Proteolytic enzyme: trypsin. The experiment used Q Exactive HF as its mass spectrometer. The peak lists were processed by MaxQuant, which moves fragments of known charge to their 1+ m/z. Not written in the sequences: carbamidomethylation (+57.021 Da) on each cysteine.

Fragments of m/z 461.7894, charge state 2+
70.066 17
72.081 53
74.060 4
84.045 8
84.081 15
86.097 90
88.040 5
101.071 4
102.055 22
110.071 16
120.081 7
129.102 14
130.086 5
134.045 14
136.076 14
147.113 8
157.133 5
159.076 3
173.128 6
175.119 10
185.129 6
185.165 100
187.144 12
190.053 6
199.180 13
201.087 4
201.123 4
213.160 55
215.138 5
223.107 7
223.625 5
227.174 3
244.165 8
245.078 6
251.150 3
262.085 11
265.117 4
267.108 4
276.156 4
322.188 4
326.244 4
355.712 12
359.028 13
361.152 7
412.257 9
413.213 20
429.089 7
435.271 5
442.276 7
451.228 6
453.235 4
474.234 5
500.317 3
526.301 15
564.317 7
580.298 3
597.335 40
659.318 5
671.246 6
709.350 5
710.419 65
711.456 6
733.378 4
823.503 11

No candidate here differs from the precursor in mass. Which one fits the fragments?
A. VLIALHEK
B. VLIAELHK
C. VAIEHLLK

Select A (VLIALHEK).

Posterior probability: 99%
Annotation: 147.113 is y1, 276.156 is y2, 413.213 is y3, 526.301 is y4, 597.335 is y5, 710.419 is y6, 355.712 is y6^2+, 823.503 is y7, 412.257 is y7^2+, 213.160 is b2, 326.244 is b3, 129.102 is y1-18, 130.086 is y1-17, 185.165 is a2, 157.133 is int IA-28, 185.129 is int IA, 199.180 is int LI-28, 227.174 is int LI, 251.150 is int LH, 267.108 is int HE, 322.188 is int ALH, 435.271 is int IALH, 451.228 is int ALHE, 72.081 is Imm-V, 84.045 is Imm-E-18, 84.081 is Imm-K-17, 86.097 is Imm-L/I, 102.055 is Imm-E, 110.071 is Imm-H